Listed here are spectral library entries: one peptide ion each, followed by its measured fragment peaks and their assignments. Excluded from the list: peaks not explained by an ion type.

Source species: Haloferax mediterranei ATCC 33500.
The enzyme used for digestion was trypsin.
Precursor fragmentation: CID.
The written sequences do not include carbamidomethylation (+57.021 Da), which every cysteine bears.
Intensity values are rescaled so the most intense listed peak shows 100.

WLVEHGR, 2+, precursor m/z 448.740
159.091, 92.8 [immonium W]
272.174, 22.8 [a2]
300.166, 34.8 [b2]
439.730, 29.6 [precursor-H2O(2+)]
440.221, 75.7 [precursor-NH3(2+)]
480.231, 10.6 [y4-H2O]
498.241, 24.0 [y4]
597.310, 100.0 [y5]
710.396, 11.8 [y6]
Reliability: 0.95

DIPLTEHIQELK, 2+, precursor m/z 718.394
70.064, 6.0 [immonium P]
84.080, 1.5 [immonium K-NH3]
86.096, 7.2 [immonium L/I]
147.111, 11.6 [y1]
183.149, 2.2 [internal-IP-CO]
201.123, 17.4 [a2]
211.142, 9.7 [internal-IP]
229.115, 4.2 [b2]
260.196, 8.3 [y2]
267.108, 3.0 [internal-EH]
326.169, 4.5 [b3]
439.252, 2.6 [b4]
441.234, 1.6 [internal-PLTE]
499.285, 1.8 [y4-H2O]
595.325, 2.9 [y10-H2O(2+)]
595.833, 3.7 [y10-NH3(2+)]
604.339, 100.0 [y10(2+)]
630.386, 1.4 [y5]
660.881, 4.1 [y11(2+)]
709.881, 5.2 [precursor-NH3(2+)]
767.439, 3.0 [y6]
879.437, 1.4 [y7-NH3]
896.475, 3.6 [y7]
997.526, 6.7 [y8]
1110.610, 4.5 [y9]
1176.575, 2.1 [b10]
1207.650, 8.3 [y10]
Reliability: 0.99